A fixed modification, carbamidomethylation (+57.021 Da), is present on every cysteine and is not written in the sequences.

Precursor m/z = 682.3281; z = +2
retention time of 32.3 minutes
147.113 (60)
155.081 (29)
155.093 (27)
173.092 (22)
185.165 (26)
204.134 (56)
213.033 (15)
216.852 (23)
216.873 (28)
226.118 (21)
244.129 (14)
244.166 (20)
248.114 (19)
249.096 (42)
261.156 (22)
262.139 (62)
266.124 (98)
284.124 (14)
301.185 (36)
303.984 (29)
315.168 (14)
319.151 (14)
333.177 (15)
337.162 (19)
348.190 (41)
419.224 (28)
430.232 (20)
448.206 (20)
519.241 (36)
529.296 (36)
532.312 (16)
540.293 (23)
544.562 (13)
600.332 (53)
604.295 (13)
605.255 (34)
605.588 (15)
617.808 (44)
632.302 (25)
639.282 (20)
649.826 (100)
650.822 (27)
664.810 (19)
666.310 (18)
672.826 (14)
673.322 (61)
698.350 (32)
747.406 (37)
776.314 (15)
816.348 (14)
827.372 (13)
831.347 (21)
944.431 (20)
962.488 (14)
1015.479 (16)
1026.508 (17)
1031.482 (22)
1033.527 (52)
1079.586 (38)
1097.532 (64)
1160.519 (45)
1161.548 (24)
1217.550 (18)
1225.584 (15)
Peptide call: HQAFM(ox)AELASNK with an M+1 precursor
Probability correct: 90%
Intensity explained: 41%
Annotation:
147.113 (60) <y1>
155.081 (29) <unknown>
155.093 (27) <unknown>
173.092 (22) <unknown>
185.165 (26) <unknown>
204.134 (56) <unknown>
213.033 (15) <unknown>
216.852 (23) <unknown>
216.873 (28) <unknown>
226.118 (21) <unknown>
244.129 (14) <y2-17>
244.166 (20) <unknown>
248.114 (19) <b2-18>
249.096 (42) <b2-17>
261.156 (22) <y2>
262.139 (62) <unknown>
266.124 (98) <b2>
284.124 (14) <unknown>
301.185 (36) <unknown>
303.984 (29) <unknown>
315.168 (14) <unknown>
319.151 (14) <b3-18>
333.177 (15) <unknown>
337.162 (19) <b3>
348.190 (41) <y3>
419.224 (28) <y4>
430.232 (20) <unknown>
448.206 (20) <unknown>
519.241 (36) <unknown>
529.296 (36) <unknown>
532.312 (16) <y5>
540.293 (23) <unknown>
544.562 (13) <unknown>
600.332 (53) <unknown>
604.295 (13) <y11-18(2+)>
605.255 (34) <unknown>
605.588 (15) <unknown>
617.808 (44) <unknown>
632.302 (25) <unknown>
639.282 (20) <unknown>
649.826 (100) <prec-64(2+)>
650.822 (27) <unknown>
664.810 (19) <unknown>
666.310 (18) <unknown>
672.826 (14) <prec-18(2+)>
673.322 (61) <prec-17(2+)>
698.350 (32) <unknown>
747.406 (37) <unknown>
776.314 (15) <unknown>
816.348 (14) <unknown>
827.372 (13) <unknown>
831.347 (21) <b7>
944.431 (20) <b8>
962.488 (14) <unknown>
1015.479 (16) <b9>
1026.508 (17) <y9>
1031.482 (22) <unknown>
1033.527 (52) <y10-64>
1079.586 (38) <unknown>
1097.532 (64) <y10>
1160.519 (45) <unknown>
1161.548 (24) <unknown>
1217.550 (18) <unknown>
1225.584 (15) <y11>

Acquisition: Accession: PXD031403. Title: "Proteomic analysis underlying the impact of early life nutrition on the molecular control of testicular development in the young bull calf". Organism of origin: Bos taurus. Recorded for this sample: material: testes parenchyma. Enzyme used for proteolysis: trypsin. MS2 spectra: HCD, acquired on Q Exactive.